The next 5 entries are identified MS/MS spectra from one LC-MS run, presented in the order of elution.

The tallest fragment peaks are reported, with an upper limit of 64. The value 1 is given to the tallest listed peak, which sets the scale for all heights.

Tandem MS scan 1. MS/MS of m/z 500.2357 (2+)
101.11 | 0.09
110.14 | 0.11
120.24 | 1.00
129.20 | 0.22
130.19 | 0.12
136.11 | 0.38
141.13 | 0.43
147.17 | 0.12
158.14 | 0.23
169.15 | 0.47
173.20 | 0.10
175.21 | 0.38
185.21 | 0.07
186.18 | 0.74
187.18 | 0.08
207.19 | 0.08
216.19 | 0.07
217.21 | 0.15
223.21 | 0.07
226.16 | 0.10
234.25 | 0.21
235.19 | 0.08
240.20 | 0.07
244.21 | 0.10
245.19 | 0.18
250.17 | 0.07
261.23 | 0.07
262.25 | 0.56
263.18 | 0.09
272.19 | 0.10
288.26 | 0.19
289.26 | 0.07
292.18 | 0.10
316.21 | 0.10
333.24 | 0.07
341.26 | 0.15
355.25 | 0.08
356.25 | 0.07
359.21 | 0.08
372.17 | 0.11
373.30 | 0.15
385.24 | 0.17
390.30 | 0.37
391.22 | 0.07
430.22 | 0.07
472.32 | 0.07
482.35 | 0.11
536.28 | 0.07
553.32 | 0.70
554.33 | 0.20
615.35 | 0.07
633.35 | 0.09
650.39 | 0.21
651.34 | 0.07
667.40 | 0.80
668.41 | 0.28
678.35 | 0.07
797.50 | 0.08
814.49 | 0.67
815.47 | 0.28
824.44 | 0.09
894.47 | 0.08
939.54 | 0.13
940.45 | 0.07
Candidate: ANFNYQSR (0.99)
Modified residues: none
Calculated mass: 998.4570 Da
Precursor mass error: -0.1 ppm
Cleavages seen: 6 of 7
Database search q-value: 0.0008
Protein's organism: Apis mellifera
Cleavage: one end was not made by the enzyme
Order taken from the database: A1-N2
Explained peaks:
101.11 | 0.09 ?
110.14 | 0.11 ?
120.24 | 1.00 imm(F)
129.20 | 0.22 ?
130.19 | 0.12 ?
136.11 | 0.38 imm(Y)
141.13 | 0.43 ?
147.17 | 0.12 ?
158.14 | 0.23 a2 or y1-NH3
169.15 | 0.47 b2-NH3
173.20 | 0.10 ?
175.21 | 0.38 y1
185.21 | 0.07 ?
186.18 | 0.74 b2
187.18 | 0.08 ?
207.19 | 0.08 ?
216.19 | 0.07 ?
217.21 | 0.15 ?
223.21 | 0.07 ?
226.16 | 0.10 ?
234.25 | 0.21 ?
235.19 | 0.08 ?
240.20 | 0.07 ?
244.21 | 0.10 y2-H2O
245.19 | 0.18 y2-NH3
250.17 | 0.07 ?
261.23 | 0.07 ?
262.25 | 0.56 y2
263.18 | 0.09 ?
272.19 | 0.10 ?
288.26 | 0.19 ?
289.26 | 0.07 ?
292.18 | 0.10 ?
316.21 | 0.10 b3-NH3
333.24 | 0.07 b3
341.26 | 0.15 ?
355.25 | 0.08 ?
356.25 | 0.07 ?
359.21 | 0.08 ?
372.17 | 0.11 ?
373.30 | 0.15 y3-NH3
385.24 | 0.17 ?
390.30 | 0.37 y3
391.22 | 0.07 y3 13C
430.22 | 0.07 b4-NH3
472.32 | 0.07 ?
482.35 | 0.11 ?
536.28 | 0.07 y4-NH3
553.32 | 0.70 y4
554.33 | 0.20 y4 13C
615.35 | 0.07 ?
633.35 | 0.09 ?
650.39 | 0.21 y5-NH3
651.34 | 0.07 y5-NH3 13C
667.40 | 0.80 y5
668.41 | 0.28 y5 13C
678.35 | 0.07 ?
797.50 | 0.08 ?
814.49 | 0.67 y6
815.47 | 0.28 y6 13C
824.44 | 0.09 ?
894.47 | 0.08 ?
939.54 | 0.13 ?
940.45 | 0.07 ?

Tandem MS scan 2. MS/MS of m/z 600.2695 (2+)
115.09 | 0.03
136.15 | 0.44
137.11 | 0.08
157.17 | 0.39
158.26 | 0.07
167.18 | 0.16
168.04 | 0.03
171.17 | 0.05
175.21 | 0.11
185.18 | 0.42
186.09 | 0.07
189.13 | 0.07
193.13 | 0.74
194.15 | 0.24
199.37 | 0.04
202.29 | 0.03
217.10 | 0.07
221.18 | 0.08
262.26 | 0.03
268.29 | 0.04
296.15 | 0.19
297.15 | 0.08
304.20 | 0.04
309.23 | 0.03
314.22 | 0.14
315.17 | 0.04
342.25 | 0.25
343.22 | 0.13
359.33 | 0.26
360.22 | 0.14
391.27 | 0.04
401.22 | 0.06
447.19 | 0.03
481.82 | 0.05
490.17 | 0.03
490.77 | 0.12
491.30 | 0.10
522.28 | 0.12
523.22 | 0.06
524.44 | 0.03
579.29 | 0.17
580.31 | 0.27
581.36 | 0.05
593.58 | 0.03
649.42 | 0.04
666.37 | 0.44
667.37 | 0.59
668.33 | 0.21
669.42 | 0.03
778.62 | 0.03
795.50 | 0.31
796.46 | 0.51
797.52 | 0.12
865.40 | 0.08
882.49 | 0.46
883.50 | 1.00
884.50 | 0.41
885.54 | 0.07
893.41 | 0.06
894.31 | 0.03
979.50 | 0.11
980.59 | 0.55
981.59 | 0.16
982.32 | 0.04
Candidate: GYPSESGYPSR (0.99)
Modified residues: none
Calculated mass: 1198.5255 Da
Precursor mass error: -0.8 ppm
Cleavages seen: 9 of 10
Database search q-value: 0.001
Protein's organism: Apis mellifera
Cleavage: one end was not made by the enzyme
Order taken from the database: G1-Y2
Explained peaks:
115.09 | 0.03 ?
136.15 | 0.44 imm(Y)
137.11 | 0.08 ?
157.17 | 0.39 y1-H2O
158.26 | 0.07 ?
167.18 | 0.16 ?
168.04 | 0.03 ?
171.17 | 0.05 ?
175.21 | 0.11 y1
185.18 | 0.42 ?
186.09 | 0.07 ?
189.13 | 0.07 ?
193.13 | 0.74 a2
194.15 | 0.24 ?
199.37 | 0.04 ?
202.29 | 0.03 ?
217.10 | 0.07 ?
221.18 | 0.08 b2
262.26 | 0.03 y2
268.29 | 0.04 ?
296.15 | 0.19 ?
297.15 | 0.08 ?
304.20 | 0.04 ?
309.23 | 0.03 ?
314.22 | 0.14 ?
315.17 | 0.04 ?
342.25 | 0.25 y3-NH3
343.22 | 0.13 ?
359.33 | 0.26 y3
360.22 | 0.14 ?
391.27 | 0.04 ?
401.22 | 0.06 ?
447.19 | 0.03 ?
481.82 | 0.05 ?
490.17 | 0.03 ?
490.77 | 0.12 ?
491.30 | 0.10 ?
522.28 | 0.12 y4
523.22 | 0.06 y4 13C
524.44 | 0.03 ?
579.29 | 0.17 y5
580.31 | 0.27 ?
581.36 | 0.05 ?
593.58 | 0.03 ?
649.42 | 0.04 y6-NH3
666.37 | 0.44 y6
667.37 | 0.59 ?
668.33 | 0.21 ?
669.42 | 0.03 ?
778.62 | 0.03 ?
795.50 | 0.31 y7
796.46 | 0.51 ?
797.52 | 0.12 ?
865.40 | 0.08 y8-NH3
882.49 | 0.46 y8
883.50 | 1.00 ?
884.50 | 0.41 ?
885.54 | 0.07 ?
893.41 | 0.06 ?
894.31 | 0.03 ?
979.50 | 0.11 y9
980.59 | 0.55 ?
981.59 | 0.16 ?
982.32 | 0.04 ?

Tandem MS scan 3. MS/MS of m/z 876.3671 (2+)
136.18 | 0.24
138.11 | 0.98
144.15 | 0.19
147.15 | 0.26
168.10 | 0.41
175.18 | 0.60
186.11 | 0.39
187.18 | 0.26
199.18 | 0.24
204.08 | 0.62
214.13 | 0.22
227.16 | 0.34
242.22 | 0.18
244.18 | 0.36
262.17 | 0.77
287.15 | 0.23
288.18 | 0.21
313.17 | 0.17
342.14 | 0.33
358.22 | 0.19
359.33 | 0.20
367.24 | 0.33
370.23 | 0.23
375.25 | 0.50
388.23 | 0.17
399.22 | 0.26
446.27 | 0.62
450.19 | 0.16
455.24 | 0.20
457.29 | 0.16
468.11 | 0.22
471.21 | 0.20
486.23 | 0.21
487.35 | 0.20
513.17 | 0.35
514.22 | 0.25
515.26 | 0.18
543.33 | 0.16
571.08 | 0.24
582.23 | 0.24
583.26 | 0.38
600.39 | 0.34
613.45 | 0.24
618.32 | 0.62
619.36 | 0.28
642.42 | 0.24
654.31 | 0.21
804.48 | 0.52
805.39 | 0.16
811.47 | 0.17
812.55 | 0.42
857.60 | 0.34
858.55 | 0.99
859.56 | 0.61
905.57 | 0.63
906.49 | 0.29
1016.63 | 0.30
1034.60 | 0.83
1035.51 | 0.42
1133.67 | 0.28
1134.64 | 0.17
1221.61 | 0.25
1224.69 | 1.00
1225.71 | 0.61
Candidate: EDDGNSVETGEGDAIDK isolated at M+1 (0.99)
Modified residues: none
Calculated mass: 1749.7177 Da
Cleavages seen: 9 of 16
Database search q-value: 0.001
Protein's organism: Apis mellifera
Order taken from the database: D2-S6, G10-D13
Explained peaks:
136.18 | 0.24 ?
138.11 | 0.98 ?
144.15 | 0.19 ?
147.15 | 0.26 y1
168.10 | 0.41 ?
175.18 | 0.60 ?
186.11 | 0.39 ?
187.18 | 0.26 ?
199.18 | 0.24 ?
204.08 | 0.62 ?
214.13 | 0.22 ?
227.16 | 0.34 b2-H2O
242.22 | 0.18 ?
244.18 | 0.36 ?
262.17 | 0.77 y2
287.15 | 0.23 ?
288.18 | 0.21 ?
313.17 | 0.17 ?
342.14 | 0.33 b3-H2O
358.22 | 0.19 y3-NH3
359.33 | 0.20 ?
367.24 | 0.33 ?
370.23 | 0.23 ?
375.25 | 0.50 y3
388.23 | 0.17 ?
399.22 | 0.26 b4-H2O
446.27 | 0.62 y4
450.19 | 0.16 ?
455.24 | 0.20 ?
457.29 | 0.16 ?
468.11 | 0.22 ?
471.21 | 0.20 ?
486.23 | 0.21 ?
487.35 | 0.20 ?
513.17 | 0.35 b5-H2O
514.22 | 0.25 ?
515.26 | 0.18 ?
543.33 | 0.16 y5-H2O
571.08 | 0.24 ?
582.23 | 0.24 ?
583.26 | 0.38 ?
600.39 | 0.34 b6-H2O or y6-H2O
613.45 | 0.24 ?
618.32 | 0.62 y6 or b6
619.36 | 0.28 ?
642.42 | 0.24 ?
654.31 | 0.21 ?
804.48 | 0.52 y8
805.39 | 0.16 y8 13C
811.47 | 0.17 y16(2+)
812.55 | 0.42 ?
857.60 | 0.34 ?
858.55 | 0.99 ?
859.56 | 0.61 ?
905.57 | 0.63 y9
906.49 | 0.29 y9 13C
1016.63 | 0.30 ?
1034.60 | 0.83 y10
1035.51 | 0.42 y10 13C
1133.67 | 0.28 y11
1134.64 | 0.17 y11 13C
1221.61 | 0.25 ?
1224.69 | 1.00 ?
1225.71 | 0.61 ?

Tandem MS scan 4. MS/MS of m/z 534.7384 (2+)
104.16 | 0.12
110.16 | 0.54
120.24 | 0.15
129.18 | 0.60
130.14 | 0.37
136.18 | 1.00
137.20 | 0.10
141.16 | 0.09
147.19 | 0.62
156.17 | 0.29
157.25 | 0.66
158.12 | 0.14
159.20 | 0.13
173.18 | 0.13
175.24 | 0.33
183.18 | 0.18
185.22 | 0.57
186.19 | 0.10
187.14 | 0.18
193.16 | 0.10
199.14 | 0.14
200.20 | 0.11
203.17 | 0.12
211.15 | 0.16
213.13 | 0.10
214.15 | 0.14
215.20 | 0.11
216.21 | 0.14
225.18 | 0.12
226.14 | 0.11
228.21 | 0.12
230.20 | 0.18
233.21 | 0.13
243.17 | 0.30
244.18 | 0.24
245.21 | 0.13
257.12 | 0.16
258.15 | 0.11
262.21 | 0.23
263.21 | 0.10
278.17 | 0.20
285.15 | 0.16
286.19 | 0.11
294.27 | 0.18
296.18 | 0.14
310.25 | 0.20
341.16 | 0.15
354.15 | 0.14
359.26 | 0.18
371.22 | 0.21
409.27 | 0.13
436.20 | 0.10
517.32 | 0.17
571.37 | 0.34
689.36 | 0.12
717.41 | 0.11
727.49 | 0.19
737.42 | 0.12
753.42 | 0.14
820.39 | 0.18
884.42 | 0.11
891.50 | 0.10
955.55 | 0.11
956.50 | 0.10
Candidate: IAMGDTADM[+15.9949]K (0.95) / IAM[+15.9949]GDTADMK (0.05)
The site of the modification is ambiguous.
Modified residues: oxidation on M9
Calculated mass: 1067.4627 Da
Precursor mass error: -0.5 ppm
Cleavages seen: 6 of 9
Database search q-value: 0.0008
Protein's organism: Apis mellifera
Cleavage: one end was not made by the enzyme
Order taken from the database: G4-A7
Explained peaks, assuming the first:
104.16 | 0.12 imm(M)
110.16 | 0.54 ?
120.24 | 0.15 ?
129.18 | 0.60 y1-H2O
130.14 | 0.37 ?
136.18 | 1.00 ?
137.20 | 0.10 ?
141.16 | 0.09 ?
147.19 | 0.62 y1
156.17 | 0.29 ?
157.25 | 0.66 a2
158.12 | 0.14 ?
159.20 | 0.13 ?
173.18 | 0.13 ?
175.24 | 0.33 ?
183.18 | 0.18 ?
185.22 | 0.57 b2
186.19 | 0.10 ?
187.14 | 0.18 ?
193.16 | 0.10 ?
199.14 | 0.14 ?
200.20 | 0.11 ?
203.17 | 0.12 ?
211.15 | 0.16 ?
213.13 | 0.10 ?
214.15 | 0.14 ?
215.20 | 0.11 ?
216.21 | 0.14 ?
225.18 | 0.12 ?
226.14 | 0.11 ?
228.21 | 0.12 ?
230.20 | 0.18 ?
233.21 | 0.13 ?
243.17 | 0.30 ?
244.18 | 0.24 ?
245.21 | 0.13 ?
257.12 | 0.16 ?
258.15 | 0.11 ?
262.21 | 0.23 ?
263.21 | 0.10 ?
278.17 | 0.20 ?
285.15 | 0.16 ?
286.19 | 0.11 ?
294.27 | 0.18 y2
296.18 | 0.14 ?
310.25 | 0.20 ?
341.16 | 0.15 ?
354.15 | 0.14 ?
359.26 | 0.18 ?
371.22 | 0.21 ?
409.27 | 0.13 y3
436.20 | 0.10 ?
517.32 | 0.17 ?
571.37 | 0.34 b6-H2O
689.36 | 0.12 ?
717.41 | 0.11 ?
727.49 | 0.19 ?
737.42 | 0.12 ?
753.42 | 0.14 y7
820.39 | 0.18 ?
884.42 | 0.11 y8
891.50 | 0.10 ?
955.55 | 0.11 y9
956.50 | 0.10 ?

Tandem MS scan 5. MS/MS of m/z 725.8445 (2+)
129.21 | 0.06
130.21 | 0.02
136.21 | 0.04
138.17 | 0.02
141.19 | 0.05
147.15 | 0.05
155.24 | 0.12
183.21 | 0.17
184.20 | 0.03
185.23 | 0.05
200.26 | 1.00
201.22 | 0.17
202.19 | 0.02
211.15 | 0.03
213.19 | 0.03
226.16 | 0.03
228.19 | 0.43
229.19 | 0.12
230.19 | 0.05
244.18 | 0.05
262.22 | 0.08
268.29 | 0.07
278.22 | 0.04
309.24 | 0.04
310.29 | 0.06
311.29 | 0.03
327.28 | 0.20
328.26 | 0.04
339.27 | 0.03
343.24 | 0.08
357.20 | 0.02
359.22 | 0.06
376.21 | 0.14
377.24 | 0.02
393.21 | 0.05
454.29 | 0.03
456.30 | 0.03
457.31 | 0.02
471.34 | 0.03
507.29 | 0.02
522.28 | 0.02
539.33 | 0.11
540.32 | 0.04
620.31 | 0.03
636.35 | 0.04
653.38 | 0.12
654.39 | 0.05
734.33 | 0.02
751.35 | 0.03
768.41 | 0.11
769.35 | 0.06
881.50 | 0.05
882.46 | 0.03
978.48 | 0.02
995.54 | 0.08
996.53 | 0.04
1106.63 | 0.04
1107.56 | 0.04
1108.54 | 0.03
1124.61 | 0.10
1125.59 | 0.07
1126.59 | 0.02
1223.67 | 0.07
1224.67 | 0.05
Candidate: NLVENLDNYNDK (0.99)
Modified residues: none
Calculated mass: 1449.6736 Da
Precursor mass error: +0.6 ppm
Cleavages seen: 10 of 11
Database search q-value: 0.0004
Protein's organism: Apis mellifera
Cleavage: one end was not made by the enzyme
Order taken from the database: N1-L2
Explained peaks:
129.21 | 0.06 y1-H2O
130.21 | 0.02 ?
136.21 | 0.04 imm(Y)
138.17 | 0.02 ?
141.19 | 0.05 ?
147.15 | 0.05 y1
155.24 | 0.12 ?
183.21 | 0.17 ?
184.20 | 0.03 ?
185.23 | 0.05 ?
200.26 | 1.00 a2
201.22 | 0.17 ?
202.19 | 0.02 ?
211.15 | 0.03 b2-NH3
213.19 | 0.03 ?
226.16 | 0.03 ?
228.19 | 0.43 b2
229.19 | 0.12 ?
230.19 | 0.05 ?
244.18 | 0.05 y2-H2O
262.22 | 0.08 y2
268.29 | 0.07 ?
278.22 | 0.04 ?
309.24 | 0.04 b3-H2O
310.29 | 0.06 b3-NH3
311.29 | 0.03 ?
327.28 | 0.20 b3
328.26 | 0.04 ?
339.27 | 0.03 ?
343.24 | 0.08 ?
357.20 | 0.02 ?
359.22 | 0.06 y3-NH3
376.21 | 0.14 y3
377.24 | 0.02 y3 13C
393.21 | 0.05 ?
454.29 | 0.03 ?
456.30 | 0.03 b4
457.31 | 0.02 ?
471.34 | 0.03 ?
507.29 | 0.02 ?
522.28 | 0.02 y4-NH3
539.33 | 0.11 y4
540.32 | 0.04 y4 13C
620.31 | 0.03 ?
636.35 | 0.04 y5-NH3
653.38 | 0.12 y5
654.39 | 0.05 y5 13C
734.33 | 0.02 ?
751.35 | 0.03 y6-NH3
768.41 | 0.11 y6
769.35 | 0.06 y6 13C
881.50 | 0.05 y7
882.46 | 0.03 y7 13C
978.48 | 0.02 y8-NH3
995.54 | 0.08 y8
996.53 | 0.04 y8 13C
1106.63 | 0.04 y9-H2O
1107.56 | 0.04 ?
1108.54 | 0.03 ?
1124.61 | 0.10 y9
1125.59 | 0.07 y9 13C
1126.59 | 0.02 ?
1223.67 | 0.07 y10
1224.67 | 0.05 y10 13C

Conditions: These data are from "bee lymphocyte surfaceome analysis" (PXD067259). This sample is of Apis mellifera origin. The sample: material: hemocytes; extract: cell-surface tryptic shaving peptides. Digestion of the proteins employed trypsin. Acquisition details: instrument Orbitrap Exploris 240, fragmentation HCD. Fragment m/z values are accurate only to about 0.5.